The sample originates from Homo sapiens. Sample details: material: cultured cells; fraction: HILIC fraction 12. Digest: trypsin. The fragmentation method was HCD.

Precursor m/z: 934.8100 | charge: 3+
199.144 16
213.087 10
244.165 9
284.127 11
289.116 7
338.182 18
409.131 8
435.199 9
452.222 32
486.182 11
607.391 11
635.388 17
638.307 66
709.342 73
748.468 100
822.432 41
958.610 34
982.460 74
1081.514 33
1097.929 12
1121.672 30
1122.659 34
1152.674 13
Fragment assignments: 199.144 b2, 213.087 int PD, 284.127 int PDA, 338.182 y2, 435.199 y3-NH3, 452.222 y3, 486.182 int PDASD, 607.391 a6, 635.388 b6, 638.307 y4, 709.342 y5, 748.468 b7, 822.432 y6, 958.610 b9, 982.460 y7, 1081.514 y8, 1121.672 b10
Peptide call: VVIVSHLPIYPDASDNVC(cam)LAWNYR via the M+1 peak
ID confidence: probable, 90%
Modifications: carbamidomethylation on C18
Monoisotopic mass: 2800.4007 Da
Backbone bonds with an ion: 12 of 23
Protein match: Manganese-dependent ADP-ribose/CDP-alcohol diphosphatase (ADPRM, Q3LIE5)
Species: Homo sapiens
Precursor neutral mass: 2801.408 Da (M+1 peak)
Stretches of unproven order: I3-H6, P8-I9, P11-N16, Y23-R24